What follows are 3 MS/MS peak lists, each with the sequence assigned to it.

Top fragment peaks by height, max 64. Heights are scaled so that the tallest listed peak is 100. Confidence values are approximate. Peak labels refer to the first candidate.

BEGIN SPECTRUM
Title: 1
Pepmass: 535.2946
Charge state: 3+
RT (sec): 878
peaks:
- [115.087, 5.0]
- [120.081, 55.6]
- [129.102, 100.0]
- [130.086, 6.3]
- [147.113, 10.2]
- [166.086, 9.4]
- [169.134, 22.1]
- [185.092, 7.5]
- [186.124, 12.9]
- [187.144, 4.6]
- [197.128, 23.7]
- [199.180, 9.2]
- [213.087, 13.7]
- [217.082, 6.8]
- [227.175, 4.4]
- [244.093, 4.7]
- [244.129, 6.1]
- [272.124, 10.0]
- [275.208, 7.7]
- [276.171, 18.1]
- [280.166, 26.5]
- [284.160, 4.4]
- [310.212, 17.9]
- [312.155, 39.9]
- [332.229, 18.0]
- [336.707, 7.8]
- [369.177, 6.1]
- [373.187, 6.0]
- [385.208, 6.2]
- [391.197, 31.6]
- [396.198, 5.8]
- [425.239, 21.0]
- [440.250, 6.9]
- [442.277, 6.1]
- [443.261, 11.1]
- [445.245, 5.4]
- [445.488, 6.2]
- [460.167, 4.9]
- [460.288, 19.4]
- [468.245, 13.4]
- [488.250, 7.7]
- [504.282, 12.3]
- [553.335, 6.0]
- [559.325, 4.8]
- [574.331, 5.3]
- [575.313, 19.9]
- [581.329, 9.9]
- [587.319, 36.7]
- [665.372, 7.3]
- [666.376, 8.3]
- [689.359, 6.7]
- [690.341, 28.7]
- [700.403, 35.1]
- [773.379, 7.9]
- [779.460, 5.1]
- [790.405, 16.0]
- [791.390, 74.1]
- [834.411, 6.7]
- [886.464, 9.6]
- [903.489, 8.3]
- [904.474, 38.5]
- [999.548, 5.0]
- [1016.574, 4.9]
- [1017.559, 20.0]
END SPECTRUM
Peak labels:
* 120.081 = F immonium
* 129.102 = y1-H2O
* 130.086 = y1-NH3
* 147.113 = y1
* 169.134 = int. PV-CO
* 185.092 = int. DP-CO
* 186.124 = int. GK
* 197.128 = int. PV
* 199.180 = int. LL-CO
* 213.087 = int. DP
* 217.082 = int. TD
* 227.175 = int. LL
* 244.093 = int. N[Deamidated]Q
* 244.129 = int. KD
* 275.208 = y2
* 276.171 = b2
* 310.212 = int. PVL
* 312.155 = int. DPV
* 332.229 = y3
* 373.187 = b3-H2O
* 391.197 = b3
* 396.198 = y7^2+
* 425.239 = int. DPVL
* 440.250 = int. KDPV
* 442.277 = y4-H2O
* 443.261 = y4-NH3
* 460.167 = int. TDN[Deamidated]Q
* 460.288 = y4
* 488.250 = b4
* 559.325 = a5
* 575.313 = y5
* 587.319 = b5
* 690.341 = y6
* 700.403 = b6
* 773.379 = y7-H2O
* 791.390 = y7
* 886.464 = y8-H2O
* 904.474 = y8
* 999.548 = y9-H2O
* 1017.559 = y9
Rank 1: FKDPVLLTDN[Deamidated]QGKK, 99%
Theoretical neutral mass: 1602.8617 Da | Error: +0.2 ppm

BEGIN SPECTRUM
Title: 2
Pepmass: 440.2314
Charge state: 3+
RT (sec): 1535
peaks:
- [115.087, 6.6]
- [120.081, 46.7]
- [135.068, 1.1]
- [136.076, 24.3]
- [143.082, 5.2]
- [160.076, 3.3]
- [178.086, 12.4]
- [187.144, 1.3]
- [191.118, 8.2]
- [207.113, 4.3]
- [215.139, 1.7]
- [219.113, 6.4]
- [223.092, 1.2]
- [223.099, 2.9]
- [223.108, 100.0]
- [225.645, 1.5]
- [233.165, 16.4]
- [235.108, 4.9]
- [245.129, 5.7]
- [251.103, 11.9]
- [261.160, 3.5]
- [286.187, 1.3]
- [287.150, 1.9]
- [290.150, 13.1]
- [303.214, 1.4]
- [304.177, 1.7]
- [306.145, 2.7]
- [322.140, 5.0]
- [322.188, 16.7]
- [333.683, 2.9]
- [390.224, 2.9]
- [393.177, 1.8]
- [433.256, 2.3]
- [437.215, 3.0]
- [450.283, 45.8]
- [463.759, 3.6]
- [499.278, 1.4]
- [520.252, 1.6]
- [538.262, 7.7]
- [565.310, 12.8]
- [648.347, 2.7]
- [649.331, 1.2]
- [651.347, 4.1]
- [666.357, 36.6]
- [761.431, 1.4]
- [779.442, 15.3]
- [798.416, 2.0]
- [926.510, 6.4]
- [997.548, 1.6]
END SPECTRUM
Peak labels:
* 115.087 = int. AA-CO
* 120.081 = F immonium
* 136.076 = Y immonium
* 143.082 = int. AA
* 187.144 = int. IT-CO
* 191.118 = int. AF-CO
* 207.113 = int. YA-CO
* 215.139 = int. IT
* 219.113 = int. AF
* 223.108 = a2
* 225.645 = y3^2+
* 233.165 = int. FI-CO
* 235.108 = int. YA
* 251.103 = b2
* 261.160 = int. FI
* 286.187 = y2-NH3
* 290.150 = int. AAF
* 303.214 = y2
* 304.177 = int. FR
* 306.145 = int. YAA
* 322.140 = b3
* 333.683 = y5^2+
* 390.224 = y6^2+
* 393.177 = b4
* 433.256 = y3-NH3
* 450.283 = y3
* 463.759 = y7^2+
* 499.278 = y8^2+
* 520.252 = int. TN[Deamidated]FR
* 565.310 = y4
* 648.347 = y5-H2O
* 649.331 = y5-NH3
* 666.357 = y5
* 761.431 = y6-H2O
* 779.442 = y6
* 926.510 = y7
* 997.548 = y8
Rank 1: SYAAFITN[Deamidated]FRK, 99%
Theoretical neutral mass: 1317.6717 Da | Error: +0.5 ppm

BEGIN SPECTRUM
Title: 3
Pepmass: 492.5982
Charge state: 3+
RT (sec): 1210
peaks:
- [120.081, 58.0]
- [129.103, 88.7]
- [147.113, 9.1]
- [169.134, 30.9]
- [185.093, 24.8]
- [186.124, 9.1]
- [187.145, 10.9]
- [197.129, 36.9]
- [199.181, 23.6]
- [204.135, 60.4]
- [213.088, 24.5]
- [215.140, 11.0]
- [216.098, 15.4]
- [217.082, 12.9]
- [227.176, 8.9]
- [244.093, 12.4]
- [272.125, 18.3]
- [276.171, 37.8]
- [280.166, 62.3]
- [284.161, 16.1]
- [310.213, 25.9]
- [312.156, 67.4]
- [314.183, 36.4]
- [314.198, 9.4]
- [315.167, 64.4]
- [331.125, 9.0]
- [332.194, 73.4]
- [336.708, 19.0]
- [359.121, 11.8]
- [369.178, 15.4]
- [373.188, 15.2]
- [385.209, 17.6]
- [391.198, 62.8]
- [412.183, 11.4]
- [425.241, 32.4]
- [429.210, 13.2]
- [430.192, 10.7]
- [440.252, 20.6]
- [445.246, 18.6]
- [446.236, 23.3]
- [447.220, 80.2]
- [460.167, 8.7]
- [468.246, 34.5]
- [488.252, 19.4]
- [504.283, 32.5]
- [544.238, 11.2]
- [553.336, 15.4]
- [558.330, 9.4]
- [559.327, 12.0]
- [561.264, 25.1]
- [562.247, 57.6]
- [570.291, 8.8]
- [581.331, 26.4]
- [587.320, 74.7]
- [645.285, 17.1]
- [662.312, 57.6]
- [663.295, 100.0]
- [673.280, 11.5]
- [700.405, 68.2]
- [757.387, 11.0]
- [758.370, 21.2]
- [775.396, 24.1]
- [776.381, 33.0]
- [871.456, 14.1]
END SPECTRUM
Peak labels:
* 120.081 = F immonium
* 129.103 = y1-H2O
* 147.113 = y1
* 169.134 = int. PV-CO
* 185.093 = int. DP-CO
* 186.124 = y2-H2O
* 187.145 = int. LT-CO
* 197.129 = int. PV
* 199.181 = int. LL-CO
* 204.135 = y2
* 213.088 = int. DP
* 215.140 = int. LT
* 216.098 = int. N[Deamidated]Q-CO
* 217.082 = int. TD
* 227.176 = int. LL
* 244.093 = int. N[Deamidated]Q
* 276.171 = b2
* 310.213 = int. PVL
* 312.156 = int. DPV
* 314.183 = y3-H2O
* 315.167 = y3-NH3
* 332.194 = y3
* 359.121 = int. DN[Deamidated]Q
* 373.188 = b3-H2O
* 391.198 = b3
* 425.241 = int. DPVL
* 429.210 = y4-H2O
* 430.192 = y4-NH3
* 440.252 = int. KDPV
* 447.220 = y4
* 460.167 = int. TDN[Deamidated]Q
* 488.252 = b4
* 544.238 = y5-H2O
* 559.327 = a5
* 562.247 = y5
* 570.291 = b5-NH3
* 587.320 = b5
* 645.285 = y6-H2O
* 663.295 = y6
* 700.405 = b6
* 758.370 = y7-H2O
* 776.381 = y7
* 871.456 = y8-H2O
Rank 1: FKDPVLLTDN[Deamidated]QGK, 95%
Theoretical neutral mass: 1474.7668 Da | Error: +4.1 ppm

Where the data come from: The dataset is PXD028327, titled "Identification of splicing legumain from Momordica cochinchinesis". Biological source: Momordica cochinchinensis. The proteins had been digested by trypsin. Data were collected with HCD fragmentation on LTQ Orbitrap Elite.